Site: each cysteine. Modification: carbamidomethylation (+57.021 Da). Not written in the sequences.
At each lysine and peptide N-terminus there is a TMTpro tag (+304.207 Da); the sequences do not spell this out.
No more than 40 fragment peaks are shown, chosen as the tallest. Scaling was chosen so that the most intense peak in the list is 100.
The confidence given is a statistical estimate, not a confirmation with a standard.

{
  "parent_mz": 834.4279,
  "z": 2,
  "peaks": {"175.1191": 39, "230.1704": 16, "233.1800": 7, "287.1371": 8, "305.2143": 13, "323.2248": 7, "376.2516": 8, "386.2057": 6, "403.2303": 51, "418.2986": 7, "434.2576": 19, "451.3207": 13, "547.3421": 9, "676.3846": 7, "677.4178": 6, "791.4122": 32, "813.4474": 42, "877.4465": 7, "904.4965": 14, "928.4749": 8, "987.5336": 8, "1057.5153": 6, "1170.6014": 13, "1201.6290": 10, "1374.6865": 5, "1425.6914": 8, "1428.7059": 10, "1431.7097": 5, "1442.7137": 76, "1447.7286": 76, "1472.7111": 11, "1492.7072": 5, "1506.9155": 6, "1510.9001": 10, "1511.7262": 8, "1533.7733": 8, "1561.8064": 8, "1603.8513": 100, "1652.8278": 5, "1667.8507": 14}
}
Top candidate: EIEDLM[Oxidation]VDVER [firm, 99%]
Modified residues: oxidation on M6; Chemical formula: C64[13C]7H119N15[15N]2O26S; Mass error: +0.2 ppm; Backbone bonds with an ion: 7 of 10; Observed mass: 1666.841 Da; Residues the ladder does not order: M6-D8, V9-E10
Matched peaks:
175.1191 y1
403.2303 y3
877.4465 y7
434.2576 b1
547.3421 b2
676.3846 b3
791.4122 b4
904.4965 b5
287.1371 y2-NH3
386.2057 y3-NH3
813.4474 y7-CH4SO
928.4749 y8-CH4SO
1057.5153 y9-CH4SO
1170.6014 y10-CH4SO
987.5336 b6-CH4SO
1201.6290 b8-CH4SO
1667.8507 parent
305.2143 tag ion

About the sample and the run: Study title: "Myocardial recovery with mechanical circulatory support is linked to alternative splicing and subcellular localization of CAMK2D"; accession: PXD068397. Origin (species): Homo sapiens. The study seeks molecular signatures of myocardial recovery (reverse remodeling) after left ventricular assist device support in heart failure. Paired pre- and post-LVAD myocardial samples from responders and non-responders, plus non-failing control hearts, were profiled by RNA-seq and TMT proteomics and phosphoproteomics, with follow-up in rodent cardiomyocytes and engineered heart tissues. Proteins were proteolysed with trypsin. Data acquired on Q Exactive HF-X. The software merged each recognised isotope cluster into one peak at charge 1.